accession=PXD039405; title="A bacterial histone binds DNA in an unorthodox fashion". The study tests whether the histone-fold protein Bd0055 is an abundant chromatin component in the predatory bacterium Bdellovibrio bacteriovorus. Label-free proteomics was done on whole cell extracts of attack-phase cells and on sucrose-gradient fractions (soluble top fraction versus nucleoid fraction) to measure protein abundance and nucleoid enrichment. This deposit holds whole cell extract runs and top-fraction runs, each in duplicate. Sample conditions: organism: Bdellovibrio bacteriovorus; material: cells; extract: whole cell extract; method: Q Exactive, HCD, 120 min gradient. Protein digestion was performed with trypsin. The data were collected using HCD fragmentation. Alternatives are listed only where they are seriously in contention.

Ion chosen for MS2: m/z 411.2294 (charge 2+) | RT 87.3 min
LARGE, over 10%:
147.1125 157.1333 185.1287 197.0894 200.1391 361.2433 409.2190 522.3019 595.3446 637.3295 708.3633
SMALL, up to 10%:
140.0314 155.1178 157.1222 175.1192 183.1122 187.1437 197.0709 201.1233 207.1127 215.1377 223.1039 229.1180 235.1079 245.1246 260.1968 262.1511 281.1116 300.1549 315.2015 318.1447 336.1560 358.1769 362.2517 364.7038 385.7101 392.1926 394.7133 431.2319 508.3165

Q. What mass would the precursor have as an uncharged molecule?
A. Neutral mass: 820.444 Da; formula: (m/z − 1.00728) × 2.

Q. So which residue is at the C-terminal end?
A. R = arginine.

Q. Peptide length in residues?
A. 7 residues in total.

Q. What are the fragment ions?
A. 175.1192 -> y_1; 262.1511 -> y_2; 409.2190 -> y_3; 522.3019 -> y_4; 637.3295 -> y_5; 708.3633 -> y_6; 185.1287 -> b_2; 300.1549 -> b_3; 245.1246 -> y_2-NH3; 392.1926 -> y_3-NH3; 157.1333 -> a_2; 201.1233 -> int. DI-CO; 207.1127 -> int. FS-CO; 229.1180 -> int. DI; 235.1079 -> int. FS

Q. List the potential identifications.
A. LADIFSR (high, 99%)

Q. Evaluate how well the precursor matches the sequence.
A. Using the theoretical m/z of 411.2294, one obtains an error of -0.1 ppm.

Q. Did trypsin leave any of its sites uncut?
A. None present.

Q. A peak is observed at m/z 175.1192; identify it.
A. Peak at m/z 175.1192, assigned y_1: the last residue (R), charge 1+.